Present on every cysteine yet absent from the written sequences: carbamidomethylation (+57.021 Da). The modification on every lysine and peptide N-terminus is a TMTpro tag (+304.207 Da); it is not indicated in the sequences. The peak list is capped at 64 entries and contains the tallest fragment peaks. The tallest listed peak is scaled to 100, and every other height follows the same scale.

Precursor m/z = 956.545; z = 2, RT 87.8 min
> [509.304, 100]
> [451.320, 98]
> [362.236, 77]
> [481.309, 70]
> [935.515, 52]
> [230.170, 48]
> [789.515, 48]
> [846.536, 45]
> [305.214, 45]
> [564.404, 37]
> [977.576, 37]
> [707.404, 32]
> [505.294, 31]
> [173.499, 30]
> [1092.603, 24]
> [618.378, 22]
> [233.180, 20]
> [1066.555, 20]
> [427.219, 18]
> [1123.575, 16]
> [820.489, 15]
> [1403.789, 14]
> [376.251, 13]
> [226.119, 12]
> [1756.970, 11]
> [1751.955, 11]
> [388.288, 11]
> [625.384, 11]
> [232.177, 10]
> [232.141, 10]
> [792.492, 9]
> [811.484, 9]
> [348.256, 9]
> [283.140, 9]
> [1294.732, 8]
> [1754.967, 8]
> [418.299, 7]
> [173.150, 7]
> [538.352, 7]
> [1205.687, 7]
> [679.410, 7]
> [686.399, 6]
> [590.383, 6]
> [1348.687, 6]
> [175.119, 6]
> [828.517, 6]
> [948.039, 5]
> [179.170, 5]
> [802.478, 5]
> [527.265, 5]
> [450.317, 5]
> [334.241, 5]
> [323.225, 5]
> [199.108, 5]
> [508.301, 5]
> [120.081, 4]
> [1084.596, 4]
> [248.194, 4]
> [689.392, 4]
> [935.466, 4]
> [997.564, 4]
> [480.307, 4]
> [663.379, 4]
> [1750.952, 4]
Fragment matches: y1 +K = 451.32, y2 +L = 564.40, y4 +PQ = 789.52, y5 +G = 846.54, y6 +M = 977.58, y7 +D = 1092.60, y8 +I = 1205.69, y10 +PT = 1403.79, b1 +G = 362.24, b2 +F = 509.30, b4 +PT = 707.40, b5 +I = 820.49, b6 +D = 935.52, b7 +M = 1066.56, b8 +G = 1123.58, b10 +PQ = 1348.69, b4-H2O = 689.39, b5-H2O = 802.48, a1 = 334.24, a2 = 481.31, a4 = 679.41, a5 = 792.49, precursor-NH3²⁺ = 948.04, int. PT = 199.11, int. PQ = 226.12, int. GPQ = 283.14, int. PTID = 427.22, immonium F = 120.08, tag ion = 305.21
Likeliest peptide: GFPTIDMGPQLK
Estimated confidence: secure
Modifications: only the fixed ones; Molecular formula: C75[13C]14H144N16[15N]4O23S; Matched intensity: 69%; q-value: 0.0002; Order not fixed by the main ion series: P3-T4, P9-Q10

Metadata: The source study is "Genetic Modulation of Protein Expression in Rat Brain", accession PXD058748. Taxon: Rattus norvegicus. The sample: material: whole brain. Digestion was done with trypsin. The instrument was Orbitrap Fusion, and the fragmentation method was HCD.